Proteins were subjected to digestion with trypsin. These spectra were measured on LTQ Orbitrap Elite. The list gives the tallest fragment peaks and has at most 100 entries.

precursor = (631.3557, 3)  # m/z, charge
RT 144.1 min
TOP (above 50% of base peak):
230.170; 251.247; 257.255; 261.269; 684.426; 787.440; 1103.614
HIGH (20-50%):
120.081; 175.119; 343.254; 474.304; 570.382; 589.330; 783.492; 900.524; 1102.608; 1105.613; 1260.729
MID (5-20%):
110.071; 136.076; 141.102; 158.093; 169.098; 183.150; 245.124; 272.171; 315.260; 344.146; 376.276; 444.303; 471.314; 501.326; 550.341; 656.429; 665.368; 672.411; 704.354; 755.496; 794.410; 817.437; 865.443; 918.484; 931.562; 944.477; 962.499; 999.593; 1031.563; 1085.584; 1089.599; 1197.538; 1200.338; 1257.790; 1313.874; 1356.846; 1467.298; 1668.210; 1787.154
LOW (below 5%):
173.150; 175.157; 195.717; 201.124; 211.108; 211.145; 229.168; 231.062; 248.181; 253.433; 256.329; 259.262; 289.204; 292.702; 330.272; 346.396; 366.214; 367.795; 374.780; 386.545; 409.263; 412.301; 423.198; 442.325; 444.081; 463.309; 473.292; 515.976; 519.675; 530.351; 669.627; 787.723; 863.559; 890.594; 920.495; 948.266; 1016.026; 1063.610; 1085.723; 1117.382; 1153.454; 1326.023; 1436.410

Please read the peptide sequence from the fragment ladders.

In neutral form, the 3+ precursor at m/z 631.3557 has a mass of 1891.045 Da.

y ions in order from the C-terminus, measured from water plus a proton (19.018):
y1 376.276: +357.258 = K(+229.16)
y2 463.309: +87.033 = S
y3 550.341: +87.032 = S
y4 665.368: +115.027 = D
y5 794.410: +129.042 = E
y6 865.443: +71.033 = A
y7 962.499: +97.056 = P
How far from the last y ion to MH+? 929.55 = a stretch that the mass alone does not identify

b ladder from the N-terminus, baseline proton = 1.007:
b1 343.254: +342.247 = L/I with the terminal +229.16
b? 471.314: +128.060 = maybe Q, or A + G; order not shown
b? 570.382: +99.068 = V
b? 684.426: +114.044 = N
b? 783.492: +99.066 = V

Joining the ladders at b 783.492 and y 962.499: 147.07 = F

Reading, N- to C-terminus: (tmt)-L{128.060}VNVFPAEDSSK(tmt) (unresolved stretches are given as masses). Mass does not tell L from I, so L stands for either.

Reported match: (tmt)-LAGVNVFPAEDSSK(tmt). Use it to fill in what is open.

AG accounts for the 128.060 gap (calc. 128.059).
The whole peptide comes to 1891.046 Da, against 1891.045 measured.

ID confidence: very high, 99%
Identified fragments: 120.081 immonium F; 230.170 cleaved tag; 315.260 a1; 343.254 b1; 376.276 y1; 463.309 y2; 471.314 b3; 550.341 y3; 570.382 b4; 656.429 a5; 665.368 y4; 684.426 b5; 755.496 a6; 783.492 b6; 794.410 y5; 865.443 y6; 962.499 y7